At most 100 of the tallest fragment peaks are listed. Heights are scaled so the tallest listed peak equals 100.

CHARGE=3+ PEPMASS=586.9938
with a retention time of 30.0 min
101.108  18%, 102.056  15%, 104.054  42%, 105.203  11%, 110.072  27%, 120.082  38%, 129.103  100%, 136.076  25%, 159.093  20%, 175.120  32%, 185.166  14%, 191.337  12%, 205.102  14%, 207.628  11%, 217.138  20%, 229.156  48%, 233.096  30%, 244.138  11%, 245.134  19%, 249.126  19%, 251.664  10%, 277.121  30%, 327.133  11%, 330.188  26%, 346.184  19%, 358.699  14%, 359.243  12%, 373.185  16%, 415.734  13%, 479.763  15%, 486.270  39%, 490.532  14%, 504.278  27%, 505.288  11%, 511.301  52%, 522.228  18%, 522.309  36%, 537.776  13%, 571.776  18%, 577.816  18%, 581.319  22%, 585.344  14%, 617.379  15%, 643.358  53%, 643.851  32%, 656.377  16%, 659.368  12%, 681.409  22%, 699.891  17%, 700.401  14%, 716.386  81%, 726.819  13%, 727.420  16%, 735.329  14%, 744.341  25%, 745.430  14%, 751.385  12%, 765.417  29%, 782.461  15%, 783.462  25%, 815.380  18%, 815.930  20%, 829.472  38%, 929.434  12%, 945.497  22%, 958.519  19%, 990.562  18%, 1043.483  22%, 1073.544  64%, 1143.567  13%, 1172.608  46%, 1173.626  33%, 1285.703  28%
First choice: KTMILVDELGHYALR, 0.99
Theoretical neutral mass: 1757.9498 Da
Precursor mass error: +5.5 ppm
Source protein: ImmA/IrrE family metallo-endopeptidase (C3Y92_06735, A0A4P6HIQ0)
Residues: 52-66
Precursor neutral mass: 1757.960 Da
Peak annotations:
175.12  y1
359.24  y3
522.31  y4
659.37  y5
330.19  y5 2+
716.39  y6
358.70  y6 2+
829.47  y7
958.52  y8
479.76  y8 2+
1073.54  y9
1172.61  y10
1285.70  y11
643.36  y11 2+
699.89  y12 2+
765.42  y13 2+
505.29  y4-NH3
101.11  a1
581.32  prec-NH3 3+
346.18  int(TMI)
102.06  Imm-E
104.05  Imm-M
110.07  Imm-H
136.08  Imm-Y

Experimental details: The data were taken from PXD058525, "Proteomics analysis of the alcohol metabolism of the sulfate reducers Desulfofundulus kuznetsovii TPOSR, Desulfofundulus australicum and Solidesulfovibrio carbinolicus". The peptides come from proteins digested with trypsin. The fragmentation method was HCD, and the measurements were made on Orbitrap Exploris 480.